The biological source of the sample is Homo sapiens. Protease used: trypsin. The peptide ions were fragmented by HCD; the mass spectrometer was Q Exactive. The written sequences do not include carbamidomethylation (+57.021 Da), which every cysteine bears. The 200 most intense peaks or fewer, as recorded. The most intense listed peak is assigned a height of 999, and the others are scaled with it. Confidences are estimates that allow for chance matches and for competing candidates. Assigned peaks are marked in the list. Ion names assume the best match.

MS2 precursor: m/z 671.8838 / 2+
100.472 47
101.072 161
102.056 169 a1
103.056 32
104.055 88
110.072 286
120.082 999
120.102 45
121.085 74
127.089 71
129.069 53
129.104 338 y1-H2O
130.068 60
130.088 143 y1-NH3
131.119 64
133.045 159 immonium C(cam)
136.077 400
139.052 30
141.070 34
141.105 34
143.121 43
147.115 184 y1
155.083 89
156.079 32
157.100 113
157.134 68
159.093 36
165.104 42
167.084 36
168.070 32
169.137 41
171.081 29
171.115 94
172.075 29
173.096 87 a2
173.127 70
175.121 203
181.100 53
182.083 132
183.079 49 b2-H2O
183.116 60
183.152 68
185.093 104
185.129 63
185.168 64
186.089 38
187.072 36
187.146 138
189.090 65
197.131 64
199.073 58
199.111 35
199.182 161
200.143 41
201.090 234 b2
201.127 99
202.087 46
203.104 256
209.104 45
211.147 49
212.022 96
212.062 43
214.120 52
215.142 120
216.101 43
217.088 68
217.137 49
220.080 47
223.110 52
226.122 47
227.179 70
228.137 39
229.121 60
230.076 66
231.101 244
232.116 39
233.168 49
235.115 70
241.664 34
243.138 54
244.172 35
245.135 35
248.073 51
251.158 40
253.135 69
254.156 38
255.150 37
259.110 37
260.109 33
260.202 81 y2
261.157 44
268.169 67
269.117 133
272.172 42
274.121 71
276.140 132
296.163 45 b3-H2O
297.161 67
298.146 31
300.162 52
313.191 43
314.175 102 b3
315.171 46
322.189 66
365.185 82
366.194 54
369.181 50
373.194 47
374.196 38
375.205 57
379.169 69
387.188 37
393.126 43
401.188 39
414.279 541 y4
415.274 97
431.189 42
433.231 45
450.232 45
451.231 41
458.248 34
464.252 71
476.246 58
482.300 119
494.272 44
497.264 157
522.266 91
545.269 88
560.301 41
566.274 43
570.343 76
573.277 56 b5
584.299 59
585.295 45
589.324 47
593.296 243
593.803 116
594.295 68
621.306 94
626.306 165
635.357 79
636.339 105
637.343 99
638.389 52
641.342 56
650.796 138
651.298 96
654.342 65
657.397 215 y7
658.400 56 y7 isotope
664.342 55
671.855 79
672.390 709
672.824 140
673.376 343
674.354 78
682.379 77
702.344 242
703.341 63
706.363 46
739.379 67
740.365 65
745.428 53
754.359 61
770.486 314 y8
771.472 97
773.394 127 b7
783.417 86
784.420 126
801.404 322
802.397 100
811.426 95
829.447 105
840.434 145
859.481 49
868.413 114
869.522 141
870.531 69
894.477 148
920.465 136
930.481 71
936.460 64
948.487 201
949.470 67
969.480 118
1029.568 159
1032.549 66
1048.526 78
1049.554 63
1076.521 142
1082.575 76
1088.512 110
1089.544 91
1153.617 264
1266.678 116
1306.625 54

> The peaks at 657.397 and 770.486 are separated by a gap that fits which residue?
The gap is 113.089, which matches leucine or isoleucine (L/I), residue mass 113.084.

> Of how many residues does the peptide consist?
The peptide is 13 residues long.

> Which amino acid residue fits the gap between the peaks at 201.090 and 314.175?
The spacing of 113.085 matches leucine or isoleucine (L/I), whose residue mass is 113.084.

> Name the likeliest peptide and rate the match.
EALCVISGVPGLK
Certainty: 99%
Other contenders: none close

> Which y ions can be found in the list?
y1, y2, y4, y7 and y8.

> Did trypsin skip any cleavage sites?
No.